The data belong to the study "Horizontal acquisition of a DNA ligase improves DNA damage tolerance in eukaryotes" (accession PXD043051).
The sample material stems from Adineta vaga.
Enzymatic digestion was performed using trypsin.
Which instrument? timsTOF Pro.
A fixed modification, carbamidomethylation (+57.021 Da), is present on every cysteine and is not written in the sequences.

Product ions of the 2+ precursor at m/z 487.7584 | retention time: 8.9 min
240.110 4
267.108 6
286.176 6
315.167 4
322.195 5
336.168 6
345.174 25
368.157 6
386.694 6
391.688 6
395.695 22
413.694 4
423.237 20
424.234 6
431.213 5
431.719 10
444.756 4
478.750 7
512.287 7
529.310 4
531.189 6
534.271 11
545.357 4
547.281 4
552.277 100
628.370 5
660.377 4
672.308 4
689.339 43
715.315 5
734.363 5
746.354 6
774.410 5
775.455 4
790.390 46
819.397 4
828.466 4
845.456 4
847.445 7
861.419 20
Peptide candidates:
* LATHETFR (0.65)
* IATHETFR (0.30)
Assignments, assuming the first: {"267.108": "internal HE", "286.176": "b3", "336.168": "y5-H2O^2+", "345.174": "y5^2+", "368.157": "internal THE", "386.694": "y6-H2O^2+", "395.695": "y6^2+", "423.237": "b4", "431.213": "y7^2+", "478.750": "precursor-H2O^2+", "534.271": "b5-H2O", "552.277": "b5", "672.308": "y5-NH3", "689.339": "y5", "790.390": "y6", "861.419": "y7"}